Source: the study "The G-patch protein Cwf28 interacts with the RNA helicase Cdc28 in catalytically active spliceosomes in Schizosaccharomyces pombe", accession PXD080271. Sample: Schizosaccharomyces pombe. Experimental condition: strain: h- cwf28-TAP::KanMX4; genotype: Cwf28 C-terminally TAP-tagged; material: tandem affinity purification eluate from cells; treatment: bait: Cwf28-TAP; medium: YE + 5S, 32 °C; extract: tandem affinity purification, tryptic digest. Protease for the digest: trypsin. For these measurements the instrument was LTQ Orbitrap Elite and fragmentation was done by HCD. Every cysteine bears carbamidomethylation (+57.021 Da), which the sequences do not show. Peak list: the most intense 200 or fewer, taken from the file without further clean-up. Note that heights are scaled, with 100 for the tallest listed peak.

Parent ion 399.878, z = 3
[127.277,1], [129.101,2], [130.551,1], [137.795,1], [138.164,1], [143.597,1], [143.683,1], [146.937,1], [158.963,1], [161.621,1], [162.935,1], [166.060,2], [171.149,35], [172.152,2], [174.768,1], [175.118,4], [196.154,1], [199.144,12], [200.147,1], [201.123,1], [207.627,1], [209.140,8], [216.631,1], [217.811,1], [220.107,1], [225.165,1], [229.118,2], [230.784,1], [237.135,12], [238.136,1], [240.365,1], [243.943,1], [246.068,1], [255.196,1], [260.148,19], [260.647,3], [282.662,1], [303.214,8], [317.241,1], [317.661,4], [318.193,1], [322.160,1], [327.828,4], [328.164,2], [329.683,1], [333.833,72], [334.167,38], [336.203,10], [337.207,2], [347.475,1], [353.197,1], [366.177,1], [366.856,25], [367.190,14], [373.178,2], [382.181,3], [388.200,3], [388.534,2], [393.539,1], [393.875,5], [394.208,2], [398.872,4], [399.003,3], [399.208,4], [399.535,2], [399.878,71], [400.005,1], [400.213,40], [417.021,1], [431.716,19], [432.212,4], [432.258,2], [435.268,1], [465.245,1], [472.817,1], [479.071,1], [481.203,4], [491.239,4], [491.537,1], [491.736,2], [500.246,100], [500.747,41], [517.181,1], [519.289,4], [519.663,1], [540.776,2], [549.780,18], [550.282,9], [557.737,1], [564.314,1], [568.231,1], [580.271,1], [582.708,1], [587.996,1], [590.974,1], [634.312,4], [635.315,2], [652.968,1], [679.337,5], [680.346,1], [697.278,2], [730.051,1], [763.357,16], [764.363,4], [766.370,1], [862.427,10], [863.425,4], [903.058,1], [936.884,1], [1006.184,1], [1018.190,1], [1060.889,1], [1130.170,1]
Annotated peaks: 175.118 is y(1)+, 303.214 is y(2)+, 432.258 is y(3)+, 216.631 is y(3)++, 519.289 is y(4)+, 260.148 is y(4)++, 634.312 is y(5)+, 317.661 is y(5)++, 763.357 is y(6)+, 382.181 is y(6)++, 862.427 is y(7)+, 431.716 is y(7)++, 500.246 is y(8)++, 333.833 is y(8)+++, 549.780 is y(9)++, 366.856 is y(9)+++, 199.144 is b(2)+, 336.203 is b(3)+, 435.268 is b(4)+, 564.314 is b(5)+, 282.662 is b(5)++, 679.337 is b(6)+, 766.370 is b(7)+, 143.597 is y(2)-NH3++, 207.627 is y(3)-H2O++, 373.178 is y(6)-H2O++, 491.239 is y(8)-H2O++, 540.776 is y(9)-H2O++, 318.193 is b(3)-H2O+, 171.149 is a(2)+, 393.875 is parent-H2O+++, 399.878 is parent+++, 201.123 is VE-CO internal, 209.140 is VH-CO internal, 229.118 is VE internal, 237.135 is VH internal, 366.177 is HVE internal, 465.245 is VHVE internal, 481.203 is HVED internal, 172.152 is a(2)+ 13C, 200.147 is b(2)+ 13C, 238.136 is VH internal 13C, 260.647 is y(4)++ 13C, 334.167 is y(8)+++ 13C, 337.207 is b(3)+ 13C, 367.190 is y(9)+++ 13C, 394.208 is parent-H2O+++ 13C, 400.213 is parent+++ 13C, 491.736 is y(8)-H2O++ 13C, 500.747 is y(8)++ 13C, 550.282 is y(9)++ 13C, 635.315 is y(5)+ 13C, 680.346 is b(6)+ 13C, 764.363 is y(6)+ 13C, 863.425 is y(7)+ 13C
Possible peptides:
* VVHVEDSEKR [very high]
Intensity explained: 90%
Cleavages seen: 9 of 9
Protein's organism: Schizosaccharomyces pombe
Neutral mass: 1196.612 Da
Residues the ladder does not order: none